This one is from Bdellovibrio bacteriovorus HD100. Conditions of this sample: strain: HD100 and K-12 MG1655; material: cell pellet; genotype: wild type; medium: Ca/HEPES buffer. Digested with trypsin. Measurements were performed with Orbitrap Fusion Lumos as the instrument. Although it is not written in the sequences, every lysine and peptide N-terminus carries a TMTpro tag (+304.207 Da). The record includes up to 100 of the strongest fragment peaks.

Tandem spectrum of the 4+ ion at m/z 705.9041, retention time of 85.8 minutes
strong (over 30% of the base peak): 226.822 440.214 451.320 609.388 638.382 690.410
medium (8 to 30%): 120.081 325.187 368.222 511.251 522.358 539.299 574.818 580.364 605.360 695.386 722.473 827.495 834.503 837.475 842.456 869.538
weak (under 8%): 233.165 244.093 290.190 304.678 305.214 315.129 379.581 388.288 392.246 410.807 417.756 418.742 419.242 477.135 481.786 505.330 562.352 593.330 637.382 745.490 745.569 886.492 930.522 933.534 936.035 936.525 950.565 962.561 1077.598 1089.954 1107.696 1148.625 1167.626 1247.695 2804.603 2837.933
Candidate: SIGQFLVGKDPDIFDEK [99%]
Elemental formula: C111[13C]21H209N23[15N]6O37
Theoretical neutral mass: 2819.5891 Da
Matched intensity: 29%
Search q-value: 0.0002
Source protein: Uncharacterized protein (Bd1956, Q6MLQ1)
Location: 6-22
Order not fixed by the main ion series: G8-D10, P11-D12
Fragment ions:
mz,ion
451.320,y1
690.410,b4
120.081,immonium F
837.475,b5
842.456,y4
695.386,y3
605.360,int(GKD)
580.364,y2
827.495,b10^2+
950.565,b6
886.492,y10^2+
505.330,b2
933.534,b12^2+
562.352,b3
305.214,intact tag
1167.626,y7
392.246,b1
Apparently also in the isolation window: SFVPVQDAVFLSAK/3 at m/z 706.08, with y2 522.358, y3 609.388, b3 638.382, y4 722.473, b5 834.503, y5 869.538, b6 962.561, b8 1148.625, b9 1247.695